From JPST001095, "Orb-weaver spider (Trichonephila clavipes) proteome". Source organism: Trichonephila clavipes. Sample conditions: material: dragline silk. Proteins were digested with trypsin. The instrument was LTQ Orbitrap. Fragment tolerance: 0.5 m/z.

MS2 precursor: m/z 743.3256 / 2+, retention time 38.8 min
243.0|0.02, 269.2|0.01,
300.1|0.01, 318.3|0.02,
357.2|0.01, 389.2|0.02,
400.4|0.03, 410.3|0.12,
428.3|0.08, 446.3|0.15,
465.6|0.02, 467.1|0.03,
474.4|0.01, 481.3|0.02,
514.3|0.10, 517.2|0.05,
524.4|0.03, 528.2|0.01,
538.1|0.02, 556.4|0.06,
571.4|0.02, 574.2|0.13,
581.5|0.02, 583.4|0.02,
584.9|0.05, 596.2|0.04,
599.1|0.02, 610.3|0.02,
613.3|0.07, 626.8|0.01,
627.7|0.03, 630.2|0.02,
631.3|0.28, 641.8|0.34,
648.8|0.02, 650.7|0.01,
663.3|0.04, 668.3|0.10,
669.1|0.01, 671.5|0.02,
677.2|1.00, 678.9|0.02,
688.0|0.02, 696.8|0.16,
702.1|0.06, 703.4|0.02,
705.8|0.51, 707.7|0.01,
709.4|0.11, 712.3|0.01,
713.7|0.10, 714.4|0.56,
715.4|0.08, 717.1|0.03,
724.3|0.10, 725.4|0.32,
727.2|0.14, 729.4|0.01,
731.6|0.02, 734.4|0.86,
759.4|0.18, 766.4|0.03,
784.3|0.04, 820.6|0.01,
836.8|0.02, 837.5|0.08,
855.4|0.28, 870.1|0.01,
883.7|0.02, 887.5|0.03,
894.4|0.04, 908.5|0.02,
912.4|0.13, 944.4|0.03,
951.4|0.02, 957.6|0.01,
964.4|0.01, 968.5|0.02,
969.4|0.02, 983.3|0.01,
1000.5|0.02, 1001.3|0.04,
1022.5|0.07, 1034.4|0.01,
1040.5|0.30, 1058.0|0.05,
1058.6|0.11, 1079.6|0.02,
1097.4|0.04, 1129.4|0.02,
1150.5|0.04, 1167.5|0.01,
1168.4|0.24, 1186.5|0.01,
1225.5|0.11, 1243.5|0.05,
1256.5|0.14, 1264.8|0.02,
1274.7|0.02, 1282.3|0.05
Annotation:
* 318.3 = y5
* 446.3 = y7 +GA
* 517.2 = y8 +A
* 574.2 = y9 +G
* 631.3 = y10 +G
* 759.4 = y12 +GA
* 887.5 = y13 +Q
* 944.4 = y14 +G
* 1001.3 = y15 +G
* 1058.6 = y16 +G
* 1243.5 = y19 +GGA
* 599.1 = b10
* 727.2 = b11 +Q
* 784.3 = b12 +G
* 855.4 = b13 +A
* 912.4 = b14 +G
* 1040.5 = b16 +GA
* 1097.4 = b17 +G
* 1168.4 = b18 +A
* 1225.5 = b19 +G
* 613.3 = y10-H2O
* 410.3 = b7-H2O
* 467.1 = b8-H2O
* 524.4 = b9-H2O
* 709.4 = b11-H2O
* 766.4 = b12-H2O
* 837.5 = b13-H2O
* 894.4 = b14-H2O
* 1022.5 = b16-H2O
* 1150.5 = b18-H2O
* 514.3 = a9
* 571.4 = a10
* 734.4 = prec-H2O²⁺
Best match: GAGGGGAGGGQGAGGAGAGGAGG (99%)
Modified residues: none | Chemical formula: C55H88N24O25 | Precursor mass error: +0.9 ppm | Neutral mass: 1484.637 Da | Termini: one end was not made by the enzyme | Order not fixed by the main ion series: G1-G4, G5-A7, G20-G23